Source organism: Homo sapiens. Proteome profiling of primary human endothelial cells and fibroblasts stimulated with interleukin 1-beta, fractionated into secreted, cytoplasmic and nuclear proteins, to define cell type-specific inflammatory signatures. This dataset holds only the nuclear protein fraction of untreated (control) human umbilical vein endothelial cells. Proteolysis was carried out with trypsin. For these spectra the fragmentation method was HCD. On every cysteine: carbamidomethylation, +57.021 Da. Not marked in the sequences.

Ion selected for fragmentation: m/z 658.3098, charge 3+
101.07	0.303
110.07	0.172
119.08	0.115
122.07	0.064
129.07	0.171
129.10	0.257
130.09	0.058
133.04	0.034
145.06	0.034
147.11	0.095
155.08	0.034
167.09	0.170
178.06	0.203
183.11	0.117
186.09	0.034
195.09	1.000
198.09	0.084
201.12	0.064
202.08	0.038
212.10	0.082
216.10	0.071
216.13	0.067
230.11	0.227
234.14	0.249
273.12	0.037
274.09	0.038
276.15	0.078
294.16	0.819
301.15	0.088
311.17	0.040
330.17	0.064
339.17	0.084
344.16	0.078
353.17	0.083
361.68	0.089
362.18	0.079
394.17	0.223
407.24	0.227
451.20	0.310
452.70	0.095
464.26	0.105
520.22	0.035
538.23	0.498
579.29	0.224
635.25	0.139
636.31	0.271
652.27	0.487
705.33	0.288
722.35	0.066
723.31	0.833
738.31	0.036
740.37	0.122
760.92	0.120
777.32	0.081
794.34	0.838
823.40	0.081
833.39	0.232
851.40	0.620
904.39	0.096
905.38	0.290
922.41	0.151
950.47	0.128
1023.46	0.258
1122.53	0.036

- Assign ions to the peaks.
  147.11 [y(1)] | 234.14 [y(2)] | 394.17 [y(3)] | 451.20 [y(4)] | 538.23 [y(5)] | 652.27 [y(6)] | 723.31 [y(7)] | 794.34 [y(8)] | 922.41 [y(9)] | 1023.46 [y(10)] | 1122.53 [y(11)] | 195.09 [b(2)] | 294.16 [b(3)] | 407.24 [b(4)] | 464.26 [b(5)] | 579.29 [b(6)] | 636.31 [b(7)] | 362.18 [b(8)^2+] | 851.40 [b(9)] | 950.47 [b(10)] | 129.10 [y(1)-18] | 130.09 [y(1)-17] | 216.13 [y(2)-18] | 520.22 [y(5)-18] | 635.25 [y(6)-17] | 777.32 [y(8)-17] | 904.39 [y(9)-18] | 905.38 [y(9)-17] | 452.70 [y(9)-18^2+] | 276.15 [b(3)-18] | 705.33 [b(8)-18] | 353.17 [b(8)-18^2+] | 833.39 [b(9)-18] | 167.09 [a(2)] | 145.06 [internal-GS] | 183.11 [internal-VT-18] | 186.09 [internal-AN] | 198.09 [internal-SQ-18] | 201.12 [internal-VT] | 202.08 [internal-NS] | 212.10 [internal-TQ-18] | 216.10 [internal-SQ] | 230.11 [internal-TQ] | 273.12 [internal-GSQ] | 301.15 [internal-TQA] | 101.07 [immonium Q] | 110.07 [immonium H] | 133.04 [immonium C(cam)]

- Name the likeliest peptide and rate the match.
  GHVLGN[Deamidated]GSQVTQAANSGCSK
Assignment confidence: 99%

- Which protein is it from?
  Leucine zipper protein 1 (LUZP1, Q86V48), residues 543 to 562.